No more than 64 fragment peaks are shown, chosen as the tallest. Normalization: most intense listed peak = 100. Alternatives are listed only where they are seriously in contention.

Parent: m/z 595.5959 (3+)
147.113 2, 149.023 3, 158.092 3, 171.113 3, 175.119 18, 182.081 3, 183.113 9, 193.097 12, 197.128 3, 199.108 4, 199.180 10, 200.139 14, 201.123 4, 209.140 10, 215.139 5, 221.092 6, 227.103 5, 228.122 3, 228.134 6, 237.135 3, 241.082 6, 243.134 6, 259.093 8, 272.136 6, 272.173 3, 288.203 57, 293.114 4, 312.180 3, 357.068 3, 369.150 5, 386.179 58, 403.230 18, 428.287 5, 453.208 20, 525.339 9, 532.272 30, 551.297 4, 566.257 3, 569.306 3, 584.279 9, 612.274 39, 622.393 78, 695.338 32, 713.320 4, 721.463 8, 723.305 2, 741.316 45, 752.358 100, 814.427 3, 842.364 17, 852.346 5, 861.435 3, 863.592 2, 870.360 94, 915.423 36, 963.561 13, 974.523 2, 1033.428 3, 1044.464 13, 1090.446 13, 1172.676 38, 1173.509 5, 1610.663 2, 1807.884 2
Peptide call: RDNPEEEYGYEDLR (confidence 0.99)
Modified residues: none
Calculated monoisotopic mass: 1783.7649 Da
Precursor error: +0.5 ppm
Intensity explained: 70%
Bonds covered: 11 of 13
Source protein: HBS1-like protein (Hbs1l, Q69ZS7)
Position in protein: 45-58
Organism: Mus musculus
Neutral mass: 1783.766 Da
Peak annotations: 175.119 = y1, 288.203 = y2, 403.230 = y3, 532.272 = y4, 695.338 = y5, 752.358 = y6, 915.423 = y7, 1044.464 = y8, 1173.509 = y9, 272.136 = b2, 386.179 = b3, 612.274 = b5, 741.316 = b6, 870.360 = b7, 1033.428 = b8, 1090.446 = b9, 1610.663 = b13, 158.092 = y1-NH3, 369.150 = b3-NH3, 723.305 = b6-H2O, 852.346 = b7-H2O, 584.279 = a5, 713.320 = a6, 842.364 = a7, 193.097 = internal-YG-CO, 199.108 = internal-PE-CO, 221.092 = internal-YG, 227.103 = internal-PE, 241.082 = internal-EE-H2O, 259.093 = internal-EE, 293.114 = internal-EY

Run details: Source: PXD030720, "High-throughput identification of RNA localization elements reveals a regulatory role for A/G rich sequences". The biological material was derived from Mus musculus. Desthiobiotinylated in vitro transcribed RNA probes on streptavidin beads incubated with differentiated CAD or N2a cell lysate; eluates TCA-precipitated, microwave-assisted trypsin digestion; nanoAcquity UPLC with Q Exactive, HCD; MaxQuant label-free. Experimental condition: material: RNA pull-down eluate from differentiated neuronal cell lysate; extract: desthiobiotinylated RNA affinity purification. Digestion: trypsin. The instrument used was Q Exactive HF. Processing: isotope clusters collapsed and converted to charge 1; other peaks left as measured.